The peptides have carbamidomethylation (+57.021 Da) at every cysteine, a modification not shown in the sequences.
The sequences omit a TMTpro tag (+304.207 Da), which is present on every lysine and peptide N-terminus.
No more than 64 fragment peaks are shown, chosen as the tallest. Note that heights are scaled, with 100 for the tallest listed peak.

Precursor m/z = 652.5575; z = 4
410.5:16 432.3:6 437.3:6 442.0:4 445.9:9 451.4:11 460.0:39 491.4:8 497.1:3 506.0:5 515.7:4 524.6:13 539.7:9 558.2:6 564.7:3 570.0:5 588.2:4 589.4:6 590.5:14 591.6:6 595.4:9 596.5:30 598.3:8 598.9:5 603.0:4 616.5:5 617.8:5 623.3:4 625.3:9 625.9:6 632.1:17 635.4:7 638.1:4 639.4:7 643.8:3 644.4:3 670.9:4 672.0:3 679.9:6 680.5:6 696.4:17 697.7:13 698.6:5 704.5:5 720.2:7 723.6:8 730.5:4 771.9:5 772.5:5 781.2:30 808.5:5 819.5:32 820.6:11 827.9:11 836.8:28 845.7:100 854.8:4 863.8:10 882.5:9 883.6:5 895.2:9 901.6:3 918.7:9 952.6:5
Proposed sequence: WVNDVEDSYGQQWTYEQR
P(correct): 99%
Mods: only the fixed ones
Formula: C110[13C]7H164N28[15N]2O38
Mass error: +0.4 ppm
Intensity explained: 55%
Bond coverage: 13 of 17
Protein: Sodium/potassium-transporting ATPase subunit alpha-1 (Atp1a1, Q8VDN2)
Position in protein: 894-911
Observed mass: 2606.201 Da
Residues the ladder does not order: G10-Q12, E16-R18
Identified fragments: b4 2+ = 410.5, y3 = 432.3, b5 2+ = 460.0, b1 = 491.4, b2 = 590.5, b2 isotope = 591.6, y4 = 595.4, y9 2+ = 598.3, y10 2+ = 679.9, y5 = 696.4, b3 = 704.5, y11 2+ = 723.6, y12 2+ = 781.2, b4 = 819.5, b4 isotope = 820.6, y13 2+ = 845.7, b12 2+ = 863.8, y6 = 882.5, y6 isotope = 883.6, y14 2+ = 895.2, b5-NH3 = 901.6, b5 = 918.7, y15 2+ = 952.6

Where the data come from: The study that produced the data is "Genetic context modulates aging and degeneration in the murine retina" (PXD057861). Organism of origin: Mus musculus. Sample conditions: material: retina; mixed conditions: nine mouse strains at 4, 12 and 18 months, both sexes, plus pooled carrier channel. Protease for the digest: trypsin. The spectra come from Orbitrap Eclipse, and fragmentation was by CID. Expect fragment mass errors of up to 0.5 m/z.